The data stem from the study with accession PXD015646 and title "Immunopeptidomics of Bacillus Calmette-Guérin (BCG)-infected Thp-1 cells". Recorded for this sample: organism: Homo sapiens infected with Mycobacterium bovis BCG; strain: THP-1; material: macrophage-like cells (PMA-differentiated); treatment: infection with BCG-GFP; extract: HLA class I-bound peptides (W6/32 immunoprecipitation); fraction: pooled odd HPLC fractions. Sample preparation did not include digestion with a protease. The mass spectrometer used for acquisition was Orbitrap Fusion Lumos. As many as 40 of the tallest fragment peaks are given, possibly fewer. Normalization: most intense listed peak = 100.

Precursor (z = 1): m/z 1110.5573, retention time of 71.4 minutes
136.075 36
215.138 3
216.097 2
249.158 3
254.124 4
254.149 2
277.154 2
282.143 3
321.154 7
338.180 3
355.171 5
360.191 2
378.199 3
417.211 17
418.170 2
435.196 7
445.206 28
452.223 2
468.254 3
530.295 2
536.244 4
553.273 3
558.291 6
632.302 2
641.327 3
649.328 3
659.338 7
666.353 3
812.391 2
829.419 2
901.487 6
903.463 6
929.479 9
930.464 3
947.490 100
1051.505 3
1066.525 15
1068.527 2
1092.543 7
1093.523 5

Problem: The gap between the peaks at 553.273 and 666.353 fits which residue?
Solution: Delta = 113.080; match: leucine or isoleucine (L/I) (residue mass 113.084).

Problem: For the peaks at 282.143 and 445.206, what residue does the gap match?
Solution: Here the gap is 163.063, a match for tyrosine (Y) with its residue mass of 163.063.

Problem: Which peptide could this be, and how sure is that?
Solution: [-17.0265]-QGIYLTNRY
Match probability: 0.99

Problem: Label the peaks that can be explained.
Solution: 136.075 -> Y immonium; 254.149 -> a3; 282.143 -> b3; 338.180 -> y2; 360.191 -> internal-YLT-H2O; 378.199 -> internal-YLT; 417.211 -> a4; 445.206 -> b4; 452.223 -> y3; 530.295 -> a5; 536.244 -> y4-NH3; 553.273 -> y4; 558.291 -> b5; 641.327 -> b6-H2O; 649.328 -> y5-NH3; 659.338 -> b6; 666.353 -> y5; 812.391 -> y6-NH3; 829.419 -> y6; 901.487 -> a8; 929.479 -> b8; 1092.543 -> p-H2O; 1093.523 -> p-NH3

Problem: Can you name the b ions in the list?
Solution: b3, b4, b5, b6 and b8.